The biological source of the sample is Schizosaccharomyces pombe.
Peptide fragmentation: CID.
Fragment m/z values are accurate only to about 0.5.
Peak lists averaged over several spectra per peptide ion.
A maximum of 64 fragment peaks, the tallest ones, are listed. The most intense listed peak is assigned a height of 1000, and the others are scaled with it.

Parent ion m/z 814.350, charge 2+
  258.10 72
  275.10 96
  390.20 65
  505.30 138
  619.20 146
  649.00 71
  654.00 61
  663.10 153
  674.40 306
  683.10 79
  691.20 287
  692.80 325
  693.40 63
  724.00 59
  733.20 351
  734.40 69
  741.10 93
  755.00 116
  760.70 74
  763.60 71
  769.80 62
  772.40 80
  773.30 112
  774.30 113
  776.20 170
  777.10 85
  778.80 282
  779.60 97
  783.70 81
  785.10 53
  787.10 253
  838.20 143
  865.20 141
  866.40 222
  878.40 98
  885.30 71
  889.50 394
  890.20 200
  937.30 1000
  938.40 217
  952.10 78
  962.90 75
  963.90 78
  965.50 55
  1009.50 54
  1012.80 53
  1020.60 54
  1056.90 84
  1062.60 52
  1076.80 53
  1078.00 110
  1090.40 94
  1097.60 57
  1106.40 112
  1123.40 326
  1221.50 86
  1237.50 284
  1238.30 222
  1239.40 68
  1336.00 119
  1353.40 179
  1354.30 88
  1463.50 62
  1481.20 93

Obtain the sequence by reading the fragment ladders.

With a charge of 2+, the precursor at m/z 814.350 amounts to 1626.685 Da as a neutral molecule.

y series read C-terminus first; origin at water plus a proton (19.018):
y2 275.10: +256.08 = possibly K/Q + K/Q
y3 390.20: +115.10 = D
y5 619.20: +229.00 = maybe D + N, or K/Q + T; order not shown
y6 733.20: +114.00 = N
y8 937.30: +204.10 = maybe C + T, or F + G, or G + M(+15.99); order not shown
y9 1123.40: +186.10 = W
y10 1237.50: +114.10 = N
The last y ion falls 390.19 short of MH+, which corresponds to an unread stretch

b series, reading in from the N-terminus, initial value a proton (1.007):
b? 691.20: +690.19 = an unread stretch
b? 838.20: +147.00 = F
b? 1009.50: +171.30 = maybe G + N; order not shown
b? 1353.40: +343.90 = an unread stretch
Between the last b ion and the whole peptide (MH+ - H2O): 256.28 = possibly K/Q + K/Q

Across the two ladders, b 838.20 to the complement of y 733.20: 57.30 = G

These steps get as far as <390.19>NWFGN<229.00>D<256.08>, leaving the gaps open.

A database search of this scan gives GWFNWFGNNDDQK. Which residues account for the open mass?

Gap 390.19 -> GWF (390.169)
Gap 229.00 -> ND (229.070)
Gap 256.08 -> QK (256.154)
Total: 1626.685 Da calculated, 1626.685 Da from the precursor.

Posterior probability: 99%
Peaks accounted for: {"258.10": "y2-NH3", "275.10": "y2", "390.20": "y3", "505.30": "y4 or b4", "619.20": "y5", "691.20": "b5", "692.80": "y11(2+)", "733.20": "y6", "773.30": "y7-NH3", "838.20": "b6", "937.30": "y8", "938.40": "y8 13C", "1009.50": "b8", "1106.40": "b9-NH3 or y9-NH3", "1123.40": "y9", "1237.50": "y10", "1238.30": "y10 13C", "1353.40": "b11", "1354.30": "b11 13C", "1463.50": "b12-H2O"}